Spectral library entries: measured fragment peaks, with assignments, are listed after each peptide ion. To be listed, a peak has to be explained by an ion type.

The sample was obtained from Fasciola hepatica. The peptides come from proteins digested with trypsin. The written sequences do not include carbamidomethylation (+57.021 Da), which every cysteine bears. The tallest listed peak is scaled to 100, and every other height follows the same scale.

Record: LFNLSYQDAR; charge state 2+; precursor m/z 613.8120
981.461 | 8 b8,
966.466 | 10 y8,
949.424 | 10 y8-NH3,
852.422 | 38 y7,
835.404 | 7 y7-NH3,
739.330 | 100 y6,
604.795 | 15 prec-H2O++,
575.320 | 8 b5,
489.238 | 18 y4,
488.288 | 21 b4,
375.201 | 45 b3,
361.185 | 12 y3,
262.117 | 8 FN internal,
261.162 | 33 b2,
246.156 | 32 y2,
233.163 | 32 a2,
120.082 | 23 imm(F)
Probability: 0.99

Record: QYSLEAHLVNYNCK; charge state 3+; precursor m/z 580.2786
1447.701 | 100 y12,
1247.588 | 78 y10,
1229.576 | 12 y10-H2O,
1118.545 | 43 y9,
1047.511 | 9 y8,
924.458 | 14 b8-H2O,
910.455 | 23 y7,
797.385 | 31 y13-NH3++,
698.286 | 23 y5,
680.845 | 16 y11++,
603.278 | 23 b5-H2O,
584.259 | 13 y4,
574.270 | 99 prec-H2O+++,
475.216 | 10 b4-NH3,
447.218 | 13 y7-NH3++,
421.180 | 13 y3,
406.193 | 18 b7-H2O++,
362.140 | 11 b3-NH3,
338.147 | 10 EAH internal,
307.140 | 15 y2,
292.125 | 15 b2,
275.103 | 12 b2-NH3,
264.134 | 26 a2,
136.077 | 13 imm(Y)
Probability: 0.99

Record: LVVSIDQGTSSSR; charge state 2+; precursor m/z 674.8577
1136.550 | 100 y11,
1037.482 | 47 y10,
1019.481 | 13 y10-H2O,
950.451 | 50 y9,
837.357 | 54 y8,
722.334 | 24 y7,
705.318 | 10 y7-NH3,
594.278 | 43 y6,
559.759 | 10 y11-H2O++,
494.337 | 17 b5-H2O,
399.256 | 20 b4,
381.252 | 24 b4-H2O,
312.224 | 23 b3,
213.161 | 50 b2,
185.167 | 24 a2
Probability: 0.99

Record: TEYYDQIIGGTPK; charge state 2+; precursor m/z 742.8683
1484.729 | 79 prec,
1254.640 | 45 y11,
1241.573 | 14 b11,
1091.582 | 66 y10,
1026.491 | 14 b8,
1008.461 | 17 b8-H2O,
928.506 | 97 y9,
913.380 | 17 b7,
813.475 | 31 y8,
800.300 | 22 b6,
685.412 | 45 y7,
572.337 | 100 y6,
557.222 | 10 b4,
459.250 | 34 y5,
394.163 | 31 b3,
244.168 | 34 y2,
231.096 | 38 b2,
203.102 | 24 a2
Probability: 0.99